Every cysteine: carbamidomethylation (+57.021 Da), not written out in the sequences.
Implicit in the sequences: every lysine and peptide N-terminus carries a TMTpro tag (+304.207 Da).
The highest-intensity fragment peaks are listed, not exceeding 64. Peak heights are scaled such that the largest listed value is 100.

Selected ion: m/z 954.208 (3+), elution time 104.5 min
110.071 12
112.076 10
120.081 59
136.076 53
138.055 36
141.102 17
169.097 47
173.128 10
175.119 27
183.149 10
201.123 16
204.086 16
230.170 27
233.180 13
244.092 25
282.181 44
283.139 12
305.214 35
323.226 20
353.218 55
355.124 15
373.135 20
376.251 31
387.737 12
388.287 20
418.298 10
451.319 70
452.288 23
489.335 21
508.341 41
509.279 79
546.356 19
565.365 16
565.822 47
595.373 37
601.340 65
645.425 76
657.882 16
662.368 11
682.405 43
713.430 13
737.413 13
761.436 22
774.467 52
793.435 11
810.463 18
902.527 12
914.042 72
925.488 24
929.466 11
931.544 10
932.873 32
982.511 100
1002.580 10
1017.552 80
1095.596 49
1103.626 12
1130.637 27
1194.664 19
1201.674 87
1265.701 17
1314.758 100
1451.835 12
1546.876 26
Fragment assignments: y(1) +K = 451.319, y(2) +G = 508.341, y(3) +S = 595.373, y(4) +S = 682.405, y(5) +Q = 810.463, y(6) +D = 925.488, y(7) +G = 982.511, y(8) +I = 1095.596, y(9) +V = 1194.664, y(10) +A = 1265.701, y(13) +PAI = 1546.876, b(1) +A = 376.251, b(2) +L = 489.335, b(3) +G = 546.356, b(4) +V = 645.425, b(5) +E = 774.467, b(6) +Q = 902.527, b(7) +D = 1017.552, b(8) +L = 1130.637, b(9) +A = 1201.674, b(10) +L = 1314.758, y(5)-NH3 = 793.435, PA-CO internal = 141.102, PA internal = 169.097, QD internal = 244.092, ALP internal = 282.181, ALPA internal = 353.218, EQD-H2O internal = 355.124, EQD internal = 373.135, PAIAV internal = 452.288, whole tag = 305.214
Hits:
* ALGVEQDLALPAIAVIGDQSSGK (99%)
Theoretical neutral mass: 2859.6203 Da | Intensity explained: 61% | Backbone bonds with an ion: 20 of 22 | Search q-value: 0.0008 | Precursor neutral mass: 2859.602 Da | Order not shown by the fragments: P11-I13

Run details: The biological source of the sample is Homo sapiens. Digestion was done with trypsin. Which instrument and fragmentation? Orbitrap Exploris 480 and HCD.